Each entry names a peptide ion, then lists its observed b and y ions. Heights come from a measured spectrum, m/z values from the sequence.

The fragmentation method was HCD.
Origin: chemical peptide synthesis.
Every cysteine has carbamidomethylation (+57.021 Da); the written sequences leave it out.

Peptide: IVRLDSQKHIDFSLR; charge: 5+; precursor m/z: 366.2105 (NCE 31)
144.61,0.02 <y2++>
175.12,0.84 <y1+>
188.12,0.04 <y3++>
213.16,0.03 <b2+>
261.66,0.01 <y4++>
288.20,1.00 <y2+>
299.19,0.01 <b5++>
369.26,0.06 <b3+>
375.24,0.94 <y3+>
410.89,0.02 <y10+++>
435.91,0.14 <b11+++>
444.24,0.07 <y7++>
449.23,0.01 <y11+++>
508.29,0.02 <y8++>
522.30,0.39 <y4+>
539.31,0.31 <b9++>
572.32,0.03 <y9++>
595.85,0.06 <b10++>
637.33,0.23 <y5+>
653.37,0.12 <b11++>
684.40,0.03 <b6+>
750.41,0.06 <y6+>
812.46,0.02 <b7+>
887.47,0.02 <y7+>
940.56,0.08 <b8+>

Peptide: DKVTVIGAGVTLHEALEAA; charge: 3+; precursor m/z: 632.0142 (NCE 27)
161.09,0.42 <y2+>
244.13,0.05 <b2+>
290.13,0.02 <y3+>
343.20,0.06 <b3+>
357.21,0.02 <b7++>
392.73,0.02 <b8++>
403.22,0.02 <y4+>
444.25,0.02 <b4+>
470.78,0.01 <b10++>
543.31,0.10 <b5+>
646.37,0.04 <b13++>
656.40,0.10 <b6+>
710.89,0.13 <b14++>
713.42,0.05 <b7+>
746.41,0.49 <b15++>
784.46,0.07 <b8+>
802.95,0.47 <b16++>
841.48,0.07 <b9+>
867.48,1.00 <b17++>
902.99,0.15 <b18++>
940.55,0.03 <b10+>
954.49,0.03 <y9+>

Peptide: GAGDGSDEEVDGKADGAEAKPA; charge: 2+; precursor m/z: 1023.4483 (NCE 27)
129.07,0.04 <b2+>
186.09,0.02 <b3+>
187.11,0.78 <y2+>
301.11,0.08 <b4+>
315.20,0.26 <y3+>
358.14,0.03 <b5+>
386.24,0.19 <y4+>
445.17,0.06 <b6+>
515.28,0.07 <y5+>
560.19,0.15 <b7+>
586.32,0.02 <y6+>
643.34,0.25 <y7+>
689.24,0.10 <b8+>
702.28,0.01 <b15++>
743.85,0.03 <y15++>
758.37,0.07 <y8+>
766.31,0.02 <b17++>
818.28,0.14 <b9+>
829.41,0.17 <y9+>
830.83,0.13 <b18++>
844.88,0.05 <y17++>
866.35,0.36 <b19++>
873.39,0.34 <y18++>
917.35,0.19 <b10+>
930.40,1.00 <b20++>
930.91,0.59 <y19++>
957.50,0.02 <y10+>
959.42,0.18 <y20++>
978.92,0.13 <b21++>
994.94,0.02 <y21++>
1032.38,0.27 <b11+>
1089.40,0.03 <b12+>
1129.55,0.19 <y12+>
1217.49,0.08 <b13+>
1228.62,0.10 <y13+>
1288.53,0.07 <b14+>
1357.66,0.06 <y14+>
1403.56,0.18 <b15+>
1460.58,0.02 <b16+>
1486.70,0.06 <y15+>
1531.61,0.07 <b17+>
1601.73,0.03 <y16+>
1660.66,0.12 <b18+>
1731.69,0.15 <b19+>
1745.78,0.01 <y18+>
1859.79,0.09 <b20+>
1860.81,0.05 <y19+>

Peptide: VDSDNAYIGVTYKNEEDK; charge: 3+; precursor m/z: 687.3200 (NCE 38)
147.11,0.27 <y1+>
215.10,0.79 <b2+>
262.14,0.41 <y2+>
302.13,0.05 <b3+>
391.18,0.11 <y3+>
417.16,0.05 <b4+>
463.22,0.06 <y7++>
513.74,0.11 <y8++>
520.22,0.16 <y4+>
563.27,0.03 <y9++>
591.79,0.20 <y10++>
602.24,0.06 <b6+>
634.27,0.71 <y5+>
648.33,0.15 <y11++>
729.86,0.08 <y12++>
762.36,0.49 <y6+>
822.40,0.02 <y14++>
925.43,0.39 <y7+>
1026.47,0.64 <y8+>
1125.54,0.17 <y9+>
1182.56,1.00 <y10+>
1295.65,0.35 <y11+>
1458.71,0.10 <y12+>

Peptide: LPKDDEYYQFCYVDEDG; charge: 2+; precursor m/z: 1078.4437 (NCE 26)
191.07,0.21 <y2+>
211.14,0.15 <b2+>
339.24,0.19 <b3+>
435.14,0.37 <y4+>
534.20,0.29 <y5+>
697.27,0.31 <y6+>
698.34,0.46 <b6+>
857.30,0.35 <y7+>
861.38,0.94 <b13++>
861.40,0.94 <b7+>
918.89,0.42 <b14++>
1024.46,1.00 <b8+>
1040.93,0.32 <b16++>
1152.52,0.98 <b9+>
1299.59,0.74 <b10+>
1459.62,0.82 <b11+>
1622.68,0.41 <b12+>
1721.75,0.35 <b13+>